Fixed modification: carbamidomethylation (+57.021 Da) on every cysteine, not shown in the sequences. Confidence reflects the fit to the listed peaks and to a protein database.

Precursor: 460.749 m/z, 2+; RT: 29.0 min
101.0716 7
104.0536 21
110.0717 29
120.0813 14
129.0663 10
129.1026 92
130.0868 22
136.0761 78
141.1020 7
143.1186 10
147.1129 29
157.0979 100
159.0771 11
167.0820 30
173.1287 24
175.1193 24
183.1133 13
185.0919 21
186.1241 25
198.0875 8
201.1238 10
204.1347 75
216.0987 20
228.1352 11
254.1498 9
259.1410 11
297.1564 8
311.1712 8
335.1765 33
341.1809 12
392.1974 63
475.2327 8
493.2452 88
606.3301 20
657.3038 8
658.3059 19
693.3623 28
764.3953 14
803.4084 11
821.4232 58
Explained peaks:
mz,ion
147.11,y1 +K
204.13,y2 +G
335.18,y3 +M
392.20,y4 +G
493.25,y5 +T
606.33,y6 +I
693.36,y7 +S
764.40,y8 +A
821.42,y9 +G
157.10,b2 +VG
228.14,b3 +A
130.09,y1-NH3
186.12,y2-H2O
475.23,y5-H2O
803.41,y9-H2O
297.16,b4-H2O
129.10,a2
101.07,int GA-CO
129.07,int GA
159.08,int AS
173.13,int SI-CO
183.11,int SI-H2O
198.09,int GAS-H2O
201.12,int SI
216.10,int GAS
104.05,imm M
Best hit: VGASITGMGK (99%)
Molecular formula: C38H69N11O13S; Monoisotopic mass: 919.4797 Da; Intensity explained: 74%; Bonds covered: 9 of 9; Measured neutral mass: 919.483 Da; Order not shown by the fragments: none

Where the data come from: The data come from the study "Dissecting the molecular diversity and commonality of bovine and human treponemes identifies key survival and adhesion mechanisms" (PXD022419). Recorded for this sample: material: cell pellet. enzyme=trypsin. Acquired on Q Exactive.